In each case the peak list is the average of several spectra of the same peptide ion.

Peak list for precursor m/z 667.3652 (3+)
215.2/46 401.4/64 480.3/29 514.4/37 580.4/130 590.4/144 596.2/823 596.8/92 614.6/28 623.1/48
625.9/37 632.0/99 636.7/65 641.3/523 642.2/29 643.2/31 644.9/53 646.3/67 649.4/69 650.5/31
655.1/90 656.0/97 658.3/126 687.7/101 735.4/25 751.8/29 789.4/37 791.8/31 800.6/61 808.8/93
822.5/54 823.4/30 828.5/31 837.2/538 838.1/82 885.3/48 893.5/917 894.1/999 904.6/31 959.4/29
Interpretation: TIIGNQTISIHPSSSLFGK
Estimated probability: 99%
Molecular formula: C89H146N24O28 | Theoretical neutral mass: 1999.0738 Da | Intensity explained: 47% | Cleavages seen: 7 of 18 | Stretches of unproven order: T1-I2, N5-Q6, T7-I8, S9-I10, P12-K19
Annotated peaks: y17++ = 893.5, y17+++ = 596.2, y16++ = 837.2, y11++ = 580.4, y13++ = 687.7, y15++ = 808.8, y8 = 822.5, b2 = 215.2, y9++ = 480.3, y9 = 959.4

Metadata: The biological source of the sample is Schizosaccharomyces pombe. For these spectra the fragmentation method was CID. The fragment scans are low resolution (about ±0.5 m/z).